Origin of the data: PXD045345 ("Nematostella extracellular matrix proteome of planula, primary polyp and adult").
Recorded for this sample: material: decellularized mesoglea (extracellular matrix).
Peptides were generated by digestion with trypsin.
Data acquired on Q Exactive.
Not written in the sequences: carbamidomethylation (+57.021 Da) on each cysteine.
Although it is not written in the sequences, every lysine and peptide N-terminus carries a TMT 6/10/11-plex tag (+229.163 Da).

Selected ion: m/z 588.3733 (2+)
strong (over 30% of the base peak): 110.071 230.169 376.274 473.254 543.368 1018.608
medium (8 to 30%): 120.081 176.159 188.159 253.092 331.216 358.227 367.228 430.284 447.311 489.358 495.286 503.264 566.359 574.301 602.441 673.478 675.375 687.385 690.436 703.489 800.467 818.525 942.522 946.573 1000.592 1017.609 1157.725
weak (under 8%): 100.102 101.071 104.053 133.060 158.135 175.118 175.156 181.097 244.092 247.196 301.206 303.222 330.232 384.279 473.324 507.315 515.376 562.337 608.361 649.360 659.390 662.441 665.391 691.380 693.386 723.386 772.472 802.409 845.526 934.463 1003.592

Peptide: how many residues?
7 residues long.

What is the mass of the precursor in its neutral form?
Computed: 1174.732 Da. Method: (m/z − 1.00728) × 2.

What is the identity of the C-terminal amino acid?
Lysine, K.

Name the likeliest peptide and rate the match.
TGDALIK, firm

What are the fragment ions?
376.274 → y1+
489.358 → y2+
602.441 → y3+
673.478 → y4+
845.526 → y6+
331.216 → b1+
503.264 → b3+
574.301 → b4+
687.385 → b5+
800.467 → b6+
303.222 → a1+
659.390 → a5+
772.472 → a6+
244.092 → int GDA
230.169 → intact tag

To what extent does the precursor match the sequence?
With a calculated m/z of 588.3736, the error comes to -0.6 ppm.

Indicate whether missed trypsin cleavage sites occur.
Count: 0.

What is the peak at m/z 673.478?
The identity of the m/z 673.478 peak is y4+: the last 4 residues (ALIK), charge 1+.